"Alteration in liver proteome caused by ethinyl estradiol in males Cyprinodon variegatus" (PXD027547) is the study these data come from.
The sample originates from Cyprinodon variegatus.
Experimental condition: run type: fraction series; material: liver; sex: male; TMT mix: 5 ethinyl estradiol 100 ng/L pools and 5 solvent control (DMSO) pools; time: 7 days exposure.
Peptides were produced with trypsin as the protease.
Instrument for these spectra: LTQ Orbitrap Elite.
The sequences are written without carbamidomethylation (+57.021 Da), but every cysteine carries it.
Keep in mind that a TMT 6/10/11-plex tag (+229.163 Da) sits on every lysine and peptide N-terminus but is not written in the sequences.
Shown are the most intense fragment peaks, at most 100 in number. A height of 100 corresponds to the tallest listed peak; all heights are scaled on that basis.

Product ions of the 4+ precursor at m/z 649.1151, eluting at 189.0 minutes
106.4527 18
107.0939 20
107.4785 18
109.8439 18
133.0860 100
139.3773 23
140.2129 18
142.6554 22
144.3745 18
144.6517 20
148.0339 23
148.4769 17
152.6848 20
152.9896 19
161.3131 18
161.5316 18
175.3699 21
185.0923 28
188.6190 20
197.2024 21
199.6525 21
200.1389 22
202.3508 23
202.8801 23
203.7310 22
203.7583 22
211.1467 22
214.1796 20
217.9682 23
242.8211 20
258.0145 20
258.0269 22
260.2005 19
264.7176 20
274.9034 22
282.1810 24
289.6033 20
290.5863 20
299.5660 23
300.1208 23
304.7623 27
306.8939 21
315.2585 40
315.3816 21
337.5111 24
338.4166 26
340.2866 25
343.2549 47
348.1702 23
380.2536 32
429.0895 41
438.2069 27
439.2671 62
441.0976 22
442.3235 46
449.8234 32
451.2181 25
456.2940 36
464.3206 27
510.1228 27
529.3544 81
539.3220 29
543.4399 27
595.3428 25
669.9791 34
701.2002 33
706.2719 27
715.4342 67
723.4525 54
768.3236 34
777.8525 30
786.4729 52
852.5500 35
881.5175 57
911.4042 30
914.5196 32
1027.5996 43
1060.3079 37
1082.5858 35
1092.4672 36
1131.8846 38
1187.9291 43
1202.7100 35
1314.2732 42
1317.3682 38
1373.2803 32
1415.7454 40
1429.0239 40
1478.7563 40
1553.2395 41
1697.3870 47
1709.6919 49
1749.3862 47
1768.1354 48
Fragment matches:
- y4, 456.2940
- y7, 723.4525
- y9, 881.5175
- b1, 343.2549
- b2, 442.3235
- b3, 529.3544
- b4, 715.4342
- b5, 786.4729
- y4-17, 439.2671
- a1, 315.2585
First choice: IVSWAQVGLDPSVMGTGPIPAIR
Reliability: fairly high
PTMs: only the fixed ones | Calculated mass: 2592.4301 Da | Precursor error: +0.5 ppm | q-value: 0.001 | Neutral mass: 2592.431 Da